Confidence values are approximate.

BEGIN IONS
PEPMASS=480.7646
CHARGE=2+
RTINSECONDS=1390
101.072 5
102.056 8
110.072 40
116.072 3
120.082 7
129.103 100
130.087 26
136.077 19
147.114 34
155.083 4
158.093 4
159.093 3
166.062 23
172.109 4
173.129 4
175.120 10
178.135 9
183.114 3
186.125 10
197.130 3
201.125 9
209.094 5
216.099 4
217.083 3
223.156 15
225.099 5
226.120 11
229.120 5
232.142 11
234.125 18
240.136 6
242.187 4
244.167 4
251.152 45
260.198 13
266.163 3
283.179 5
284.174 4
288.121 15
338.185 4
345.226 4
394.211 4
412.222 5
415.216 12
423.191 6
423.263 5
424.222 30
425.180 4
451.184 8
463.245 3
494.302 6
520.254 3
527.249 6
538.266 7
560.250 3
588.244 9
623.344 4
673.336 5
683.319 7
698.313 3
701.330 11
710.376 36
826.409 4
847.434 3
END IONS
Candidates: {"LHSEAYLK": "99%"}
Mods: none | Calculated mass: 959.5076 Da | Mass error: +7.3 ppm | Share of listed intensity explained: 68% | Taxon: Homo sapiens
Assigned peaks: 147.114 (y1), 260.198 (y2), 423.263 (y3), 494.302 (y4), 623.344 (y5), 710.376 (y6), 847.434 (y7), 424.222 (y7^2), 251.152 (b2), 338.185 (b3), 538.266 (b5), 701.330 (b6), 129.103 (y1-H2O), 130.087 (y1-NH3), 242.187 (y2-H2O), 415.216 (y7-H2O^2), 520.254 (b5-H2O), 683.319 (b6-H2O), 223.156 (a2), 673.336 (a6), 217.083 (internal SE), 225.099 (internal HS), 288.121 (internal SEA), 425.180 (internal HSEA), 451.184 (internal SEAY), 102.056 (imm. E), 110.072 (imm. H), 136.077 (imm. Y)

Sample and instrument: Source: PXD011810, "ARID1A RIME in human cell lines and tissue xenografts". The sample was sourced from Homo sapiens. The sample: treatment: BRG1 immunoprecipitation; extract: chromatin-bound proteins (RIME); method: Q Exactive HF, data-dependent MS2, label-free. Cleavage enzyme: trypsin. These are HCD spectra.